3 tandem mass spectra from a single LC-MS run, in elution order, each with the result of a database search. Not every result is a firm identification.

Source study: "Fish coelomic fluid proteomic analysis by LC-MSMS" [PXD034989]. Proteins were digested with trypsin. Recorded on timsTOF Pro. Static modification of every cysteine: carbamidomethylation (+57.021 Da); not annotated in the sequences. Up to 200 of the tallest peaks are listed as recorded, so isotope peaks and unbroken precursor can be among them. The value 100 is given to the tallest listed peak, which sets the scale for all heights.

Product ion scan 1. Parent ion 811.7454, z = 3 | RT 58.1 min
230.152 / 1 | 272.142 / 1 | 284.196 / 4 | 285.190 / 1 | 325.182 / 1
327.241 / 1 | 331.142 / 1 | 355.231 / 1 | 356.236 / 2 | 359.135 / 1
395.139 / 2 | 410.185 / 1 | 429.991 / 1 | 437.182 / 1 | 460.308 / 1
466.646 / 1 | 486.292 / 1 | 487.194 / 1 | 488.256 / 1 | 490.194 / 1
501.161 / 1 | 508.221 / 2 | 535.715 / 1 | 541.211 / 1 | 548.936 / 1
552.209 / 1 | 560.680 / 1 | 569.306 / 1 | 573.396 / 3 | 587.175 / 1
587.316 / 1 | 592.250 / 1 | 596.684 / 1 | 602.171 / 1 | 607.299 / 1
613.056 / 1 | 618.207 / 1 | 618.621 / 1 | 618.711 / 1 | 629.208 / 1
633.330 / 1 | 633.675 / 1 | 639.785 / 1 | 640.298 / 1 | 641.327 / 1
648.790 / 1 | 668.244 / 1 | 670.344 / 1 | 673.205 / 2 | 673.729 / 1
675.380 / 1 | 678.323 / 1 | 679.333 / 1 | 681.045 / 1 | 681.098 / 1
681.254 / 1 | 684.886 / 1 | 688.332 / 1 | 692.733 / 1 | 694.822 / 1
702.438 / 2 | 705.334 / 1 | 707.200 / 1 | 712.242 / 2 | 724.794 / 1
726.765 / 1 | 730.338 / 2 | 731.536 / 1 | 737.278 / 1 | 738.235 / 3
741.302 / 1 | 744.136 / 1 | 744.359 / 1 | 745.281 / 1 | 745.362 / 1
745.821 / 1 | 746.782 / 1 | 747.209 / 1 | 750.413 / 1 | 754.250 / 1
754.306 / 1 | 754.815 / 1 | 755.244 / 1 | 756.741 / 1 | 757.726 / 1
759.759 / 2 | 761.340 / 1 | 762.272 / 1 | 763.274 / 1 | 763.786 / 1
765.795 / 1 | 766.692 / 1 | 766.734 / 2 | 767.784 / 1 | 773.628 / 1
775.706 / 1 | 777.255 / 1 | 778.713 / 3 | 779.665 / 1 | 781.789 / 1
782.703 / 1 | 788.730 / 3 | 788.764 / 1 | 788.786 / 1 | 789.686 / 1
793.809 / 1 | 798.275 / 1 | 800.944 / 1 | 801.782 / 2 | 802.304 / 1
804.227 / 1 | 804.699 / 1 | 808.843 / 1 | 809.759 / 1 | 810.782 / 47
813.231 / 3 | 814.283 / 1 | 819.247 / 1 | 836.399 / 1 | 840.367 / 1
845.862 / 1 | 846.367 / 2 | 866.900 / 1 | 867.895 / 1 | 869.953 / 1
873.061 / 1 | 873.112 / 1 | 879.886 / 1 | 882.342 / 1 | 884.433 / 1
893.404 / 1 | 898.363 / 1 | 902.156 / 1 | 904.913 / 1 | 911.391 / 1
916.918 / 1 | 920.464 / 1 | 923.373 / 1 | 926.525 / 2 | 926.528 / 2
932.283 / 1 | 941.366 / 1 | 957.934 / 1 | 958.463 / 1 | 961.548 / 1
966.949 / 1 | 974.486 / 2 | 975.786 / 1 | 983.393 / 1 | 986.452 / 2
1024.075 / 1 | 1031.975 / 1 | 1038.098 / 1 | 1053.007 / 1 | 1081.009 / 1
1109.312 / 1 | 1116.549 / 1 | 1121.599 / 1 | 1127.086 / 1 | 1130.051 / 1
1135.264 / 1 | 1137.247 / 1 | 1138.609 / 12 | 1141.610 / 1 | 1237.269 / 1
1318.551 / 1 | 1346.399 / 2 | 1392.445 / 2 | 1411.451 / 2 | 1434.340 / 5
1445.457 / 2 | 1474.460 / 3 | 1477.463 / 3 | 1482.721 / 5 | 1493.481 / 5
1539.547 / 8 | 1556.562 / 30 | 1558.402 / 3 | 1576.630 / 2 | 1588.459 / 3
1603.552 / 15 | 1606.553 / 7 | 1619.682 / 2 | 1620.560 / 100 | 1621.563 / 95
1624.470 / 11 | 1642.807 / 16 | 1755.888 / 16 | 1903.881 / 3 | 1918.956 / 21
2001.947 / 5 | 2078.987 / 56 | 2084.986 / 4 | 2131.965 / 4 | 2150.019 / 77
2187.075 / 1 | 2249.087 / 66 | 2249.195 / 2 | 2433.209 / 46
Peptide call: AIVACYICDTKPDSHEILVTK 99%
Ion assignments:
- 460.308: y4
- 573.396: y5
- 702.438: y6
- 926.528: y8
- 1138.609: y10
- 1642.807: y14
- 1755.888: y15
- 1918.956: y16
- 2078.987: y17
- 2150.019: y18
- 2249.087: y19
- 284.196: b3
- 355.231: b4
- 678.323: b6
- 230.152: y2-H2O
- 675.380: y12-H2O^2+
- 2433.209: precursor
- 331.142: int(VAC)
- 395.139: int(ACY)
- 437.182: int(CYI)
- 490.194: int(ICDT)
- 508.221: int(ACYI)
- 552.209: int(YICD)
- 679.333: b6 isotope

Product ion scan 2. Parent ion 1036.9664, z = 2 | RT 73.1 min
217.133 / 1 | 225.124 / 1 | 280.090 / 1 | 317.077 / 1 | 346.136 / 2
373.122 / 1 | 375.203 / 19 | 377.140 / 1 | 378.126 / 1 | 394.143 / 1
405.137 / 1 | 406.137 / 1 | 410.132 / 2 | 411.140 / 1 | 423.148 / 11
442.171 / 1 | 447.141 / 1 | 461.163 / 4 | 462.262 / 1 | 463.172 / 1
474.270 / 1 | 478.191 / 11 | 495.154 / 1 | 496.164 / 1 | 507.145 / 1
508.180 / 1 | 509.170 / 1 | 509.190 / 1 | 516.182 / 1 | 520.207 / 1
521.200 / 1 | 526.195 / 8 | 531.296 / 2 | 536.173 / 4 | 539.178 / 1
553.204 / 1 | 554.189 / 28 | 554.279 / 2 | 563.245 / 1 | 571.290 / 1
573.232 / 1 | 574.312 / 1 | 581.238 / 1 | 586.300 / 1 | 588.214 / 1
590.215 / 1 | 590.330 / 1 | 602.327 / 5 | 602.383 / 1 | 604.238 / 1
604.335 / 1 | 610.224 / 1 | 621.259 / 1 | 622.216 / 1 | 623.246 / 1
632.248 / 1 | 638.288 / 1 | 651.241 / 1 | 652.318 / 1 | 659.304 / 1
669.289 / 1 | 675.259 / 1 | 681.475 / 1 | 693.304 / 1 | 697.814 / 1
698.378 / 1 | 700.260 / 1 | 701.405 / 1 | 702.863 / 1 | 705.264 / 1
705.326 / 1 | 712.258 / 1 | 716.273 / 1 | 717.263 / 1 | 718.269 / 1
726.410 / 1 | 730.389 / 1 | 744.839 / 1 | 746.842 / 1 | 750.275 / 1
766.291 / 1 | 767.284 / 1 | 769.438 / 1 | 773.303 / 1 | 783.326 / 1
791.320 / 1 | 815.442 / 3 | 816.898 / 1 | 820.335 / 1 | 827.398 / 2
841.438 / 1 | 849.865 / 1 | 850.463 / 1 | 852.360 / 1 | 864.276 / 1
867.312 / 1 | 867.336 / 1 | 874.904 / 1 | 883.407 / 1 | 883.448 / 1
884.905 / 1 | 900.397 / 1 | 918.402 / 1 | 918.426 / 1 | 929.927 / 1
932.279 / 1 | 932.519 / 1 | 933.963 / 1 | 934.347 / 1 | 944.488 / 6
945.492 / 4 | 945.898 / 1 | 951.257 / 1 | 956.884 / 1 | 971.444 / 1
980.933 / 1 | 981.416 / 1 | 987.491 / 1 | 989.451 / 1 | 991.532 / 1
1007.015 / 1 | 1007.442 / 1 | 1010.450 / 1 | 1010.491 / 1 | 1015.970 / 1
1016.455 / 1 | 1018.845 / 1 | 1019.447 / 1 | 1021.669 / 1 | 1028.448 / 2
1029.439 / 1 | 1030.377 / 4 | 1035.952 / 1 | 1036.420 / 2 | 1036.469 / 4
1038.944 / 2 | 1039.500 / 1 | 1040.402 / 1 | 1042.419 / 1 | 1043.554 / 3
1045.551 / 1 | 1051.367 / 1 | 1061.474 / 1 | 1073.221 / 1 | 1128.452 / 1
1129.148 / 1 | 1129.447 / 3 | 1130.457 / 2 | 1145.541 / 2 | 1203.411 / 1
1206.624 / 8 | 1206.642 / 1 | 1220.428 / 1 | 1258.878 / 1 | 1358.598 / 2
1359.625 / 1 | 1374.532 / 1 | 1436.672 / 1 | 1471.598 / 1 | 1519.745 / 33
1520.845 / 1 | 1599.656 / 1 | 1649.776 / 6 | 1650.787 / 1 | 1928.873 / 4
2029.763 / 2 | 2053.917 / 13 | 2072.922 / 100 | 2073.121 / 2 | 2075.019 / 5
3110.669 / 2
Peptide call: SGYDMPDTYVENVAGVPMK 99%
Ion assignments:
- 375.203: y3
- 474.270: y4
- 531.296: y5
- 602.327: y6
- 701.405: y7
- 815.442: y8
- 944.488: y9
- 1043.554: y10
- 1206.624: y11
- 1519.745: y14
- 883.407: y16^2+
- 1928.873: y17
- 423.148: b4
- 554.189: b5
- 651.241: b6
- 867.312: b8
- 1030.377: b9
- 1129.447: b10
- 1471.598: b13
- 1599.656: b15
- 816.898: y15-H2O^2+
- 874.904: y16-NH3^2+
- 405.137: b4-H2O
- 536.173: b5-H2O
- 526.195: a5
- 623.246: a6
- 1028.448: precursor-NH3^2+
- 2072.922: precursor
- 945.492: y9 isotope
- 1130.457: b10 isotope

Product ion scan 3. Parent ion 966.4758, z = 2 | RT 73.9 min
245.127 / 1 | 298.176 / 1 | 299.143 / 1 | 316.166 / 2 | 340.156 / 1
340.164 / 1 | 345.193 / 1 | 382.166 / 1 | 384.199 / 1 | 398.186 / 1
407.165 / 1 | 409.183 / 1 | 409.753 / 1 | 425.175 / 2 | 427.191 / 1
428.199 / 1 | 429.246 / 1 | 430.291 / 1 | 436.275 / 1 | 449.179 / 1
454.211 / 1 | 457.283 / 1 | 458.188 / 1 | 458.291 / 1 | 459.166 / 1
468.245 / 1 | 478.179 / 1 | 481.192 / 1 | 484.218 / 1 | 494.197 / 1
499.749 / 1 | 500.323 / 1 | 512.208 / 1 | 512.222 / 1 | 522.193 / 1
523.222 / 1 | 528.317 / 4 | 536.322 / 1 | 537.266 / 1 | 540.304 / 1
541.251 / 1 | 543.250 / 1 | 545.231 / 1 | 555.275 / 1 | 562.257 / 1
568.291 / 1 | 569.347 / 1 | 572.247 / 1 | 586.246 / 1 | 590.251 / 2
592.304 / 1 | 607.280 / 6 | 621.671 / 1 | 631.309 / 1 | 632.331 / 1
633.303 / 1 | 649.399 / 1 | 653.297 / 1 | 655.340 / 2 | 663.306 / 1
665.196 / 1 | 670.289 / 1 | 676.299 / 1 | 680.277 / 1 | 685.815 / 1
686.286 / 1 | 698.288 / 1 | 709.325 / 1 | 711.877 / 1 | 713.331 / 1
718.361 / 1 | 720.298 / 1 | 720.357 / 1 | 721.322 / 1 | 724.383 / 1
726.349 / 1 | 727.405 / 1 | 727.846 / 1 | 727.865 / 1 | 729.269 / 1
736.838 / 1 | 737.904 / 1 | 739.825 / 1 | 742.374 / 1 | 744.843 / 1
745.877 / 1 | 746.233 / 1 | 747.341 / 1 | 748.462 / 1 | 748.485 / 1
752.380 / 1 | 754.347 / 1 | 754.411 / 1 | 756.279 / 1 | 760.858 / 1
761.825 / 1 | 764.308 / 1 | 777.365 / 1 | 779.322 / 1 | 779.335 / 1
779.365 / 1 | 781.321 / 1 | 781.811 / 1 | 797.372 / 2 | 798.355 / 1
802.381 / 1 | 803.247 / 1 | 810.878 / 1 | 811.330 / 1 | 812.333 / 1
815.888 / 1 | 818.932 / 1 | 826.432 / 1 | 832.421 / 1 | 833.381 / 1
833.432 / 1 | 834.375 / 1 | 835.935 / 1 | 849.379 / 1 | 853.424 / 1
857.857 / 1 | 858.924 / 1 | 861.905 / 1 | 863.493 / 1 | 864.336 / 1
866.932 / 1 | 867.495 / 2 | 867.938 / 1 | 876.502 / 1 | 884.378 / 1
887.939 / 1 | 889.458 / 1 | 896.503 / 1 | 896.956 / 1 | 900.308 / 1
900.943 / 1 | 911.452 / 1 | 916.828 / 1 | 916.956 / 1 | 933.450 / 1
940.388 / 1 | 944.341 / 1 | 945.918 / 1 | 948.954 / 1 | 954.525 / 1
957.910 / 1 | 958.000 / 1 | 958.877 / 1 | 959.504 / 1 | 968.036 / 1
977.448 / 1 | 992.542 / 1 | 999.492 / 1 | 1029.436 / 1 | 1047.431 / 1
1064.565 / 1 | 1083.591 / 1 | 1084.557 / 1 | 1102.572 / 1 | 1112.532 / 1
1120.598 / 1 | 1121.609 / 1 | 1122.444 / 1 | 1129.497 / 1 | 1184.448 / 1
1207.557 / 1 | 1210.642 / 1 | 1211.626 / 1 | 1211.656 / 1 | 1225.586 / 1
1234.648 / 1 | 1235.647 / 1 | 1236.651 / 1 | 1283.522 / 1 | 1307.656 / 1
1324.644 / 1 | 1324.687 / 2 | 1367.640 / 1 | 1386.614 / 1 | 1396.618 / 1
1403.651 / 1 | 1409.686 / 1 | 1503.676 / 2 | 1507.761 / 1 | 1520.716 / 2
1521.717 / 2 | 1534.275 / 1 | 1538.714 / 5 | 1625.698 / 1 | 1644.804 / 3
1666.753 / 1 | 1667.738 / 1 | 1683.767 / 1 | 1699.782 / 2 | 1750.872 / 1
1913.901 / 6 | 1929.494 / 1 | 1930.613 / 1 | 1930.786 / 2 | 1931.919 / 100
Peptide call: TGEHSWNQEDVLTFLR 60%
Ion assignments:
- 536.322: y4
- 649.399: y5
- 748.462: y6
- 863.493: y7
- 992.542: y8
- 1120.598: y9
- 1234.648: y10
- 1507.761: y12
- 1644.804: y13
- 425.175: b4
- 512.208: b5
- 698.288: b6
- 940.388: b8
- 1184.448: b10
- 1283.522: b11
- 1396.618: b12
- 1102.572: y9-H2O
- 745.877: y12-NH3^2+
- 407.165: b4-H2O
- 494.197: b5-H2O
- 680.277: b6-H2O
- 484.218: a5
- 1931.919: precursor
- 1121.609: y9 isotope
- 1235.647: y10 isotope
- 1236.651: y10 2nd isotope